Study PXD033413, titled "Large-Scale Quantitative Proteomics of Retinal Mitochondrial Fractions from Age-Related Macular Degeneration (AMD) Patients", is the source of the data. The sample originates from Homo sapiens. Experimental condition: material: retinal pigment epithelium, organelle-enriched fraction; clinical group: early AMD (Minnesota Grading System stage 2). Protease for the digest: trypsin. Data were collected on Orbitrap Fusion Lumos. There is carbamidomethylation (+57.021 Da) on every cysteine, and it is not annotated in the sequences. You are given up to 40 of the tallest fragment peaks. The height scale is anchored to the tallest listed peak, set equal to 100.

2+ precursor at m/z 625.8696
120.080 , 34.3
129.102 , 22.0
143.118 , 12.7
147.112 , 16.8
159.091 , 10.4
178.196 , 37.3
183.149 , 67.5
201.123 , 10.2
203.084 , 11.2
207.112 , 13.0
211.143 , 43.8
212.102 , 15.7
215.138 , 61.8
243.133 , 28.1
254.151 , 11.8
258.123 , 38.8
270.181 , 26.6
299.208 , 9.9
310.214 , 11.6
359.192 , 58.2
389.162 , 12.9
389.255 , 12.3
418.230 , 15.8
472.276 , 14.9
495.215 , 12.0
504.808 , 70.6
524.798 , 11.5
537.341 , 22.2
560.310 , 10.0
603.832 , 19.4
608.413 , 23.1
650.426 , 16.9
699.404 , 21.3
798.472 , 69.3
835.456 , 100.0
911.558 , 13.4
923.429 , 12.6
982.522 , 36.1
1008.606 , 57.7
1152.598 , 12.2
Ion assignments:
129.102 y1-H2O
147.112 y1
215.138 a2
243.133 b2
310.214 int PIV
359.192 y3
472.276 y4
504.808 y9 2+
537.341 int PIVNL
650.426 int PIVNLL
699.404 y6
798.472 y7
911.558 y8
1008.606 y9
Proposed sequence: LEPIVNLLPDK, very strong, 99%
PTMs: none
Chemical formula: C58H99N13O17
Theoretical neutral mass: 1249.7282 Da
Share of listed intensity explained: 44%
Backbone bonds with an ion: 7 of 10
Protein's organism: Homo sapiens
Observed mass: 1249.725 Da
Order not fixed by the main ion series: L1-E2, N6-L7, P9-D10